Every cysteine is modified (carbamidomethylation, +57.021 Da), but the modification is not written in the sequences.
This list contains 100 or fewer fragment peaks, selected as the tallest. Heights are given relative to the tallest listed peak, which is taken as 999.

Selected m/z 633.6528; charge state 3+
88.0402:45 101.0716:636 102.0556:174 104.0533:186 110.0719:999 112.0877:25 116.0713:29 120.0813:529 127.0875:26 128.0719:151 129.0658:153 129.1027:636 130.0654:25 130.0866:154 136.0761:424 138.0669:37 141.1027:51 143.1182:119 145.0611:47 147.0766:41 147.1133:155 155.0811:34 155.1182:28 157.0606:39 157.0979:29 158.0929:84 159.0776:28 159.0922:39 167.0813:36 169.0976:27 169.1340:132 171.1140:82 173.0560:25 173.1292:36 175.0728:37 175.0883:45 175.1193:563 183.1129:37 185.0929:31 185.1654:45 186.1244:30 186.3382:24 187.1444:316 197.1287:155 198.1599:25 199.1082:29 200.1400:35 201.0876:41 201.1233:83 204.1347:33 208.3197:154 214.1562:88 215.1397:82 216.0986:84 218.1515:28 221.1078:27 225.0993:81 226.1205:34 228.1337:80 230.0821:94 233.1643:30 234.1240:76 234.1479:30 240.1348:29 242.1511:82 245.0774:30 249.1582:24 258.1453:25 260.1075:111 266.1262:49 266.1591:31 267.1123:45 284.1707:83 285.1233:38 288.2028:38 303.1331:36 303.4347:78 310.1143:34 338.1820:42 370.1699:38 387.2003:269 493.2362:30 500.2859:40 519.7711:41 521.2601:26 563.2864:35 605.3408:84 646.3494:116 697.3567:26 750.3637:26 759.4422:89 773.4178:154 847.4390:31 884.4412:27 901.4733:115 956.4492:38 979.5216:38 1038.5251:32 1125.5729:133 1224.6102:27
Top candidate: SSQIGAMVSHQSSVIPDR 99%
Mods: none
Chemical formula: C78H131N25O28S
Monoisotopic mass: 1897.9316 Da
Precursor error: +2.6 ppm
Intensity explained: 39%
Source protein: pyridoxal 5'-phosphate synthase (PNPO, A0ABI8AJ43)
Residues: 163-180
Protein's organism: Felis catus
Precursor neutral mass: 1897.937 Da
Peak annotations:
88.0402	immonium D
101.0716	immonium Q
104.0533	immonium M
110.0719	immonium H
112.0877	immonium R-NH3
147.0766	a2
157.0606	b2-H2O
158.0929	y1-NH3
175.0728	b2
175.1193	y1
242.1511	int. IGA
260.1075	int. GAM
285.1233	b3-H2O
303.1331	b3
370.1699	y3-NH3
387.2003	y3
500.2859	y4
519.7711	y9²⁺
563.2864	y10²⁺
773.4178	y7
884.4412	y8-NH3
901.4733	y8
1038.5251	y9
1125.5729	y10
1224.6102	y11

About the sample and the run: The sample originates from Felis catus. The protein sample was treated with trypsin for digestion. The measurements used Q Exactive HF as the mass spectrometer and HCD for fragmentation.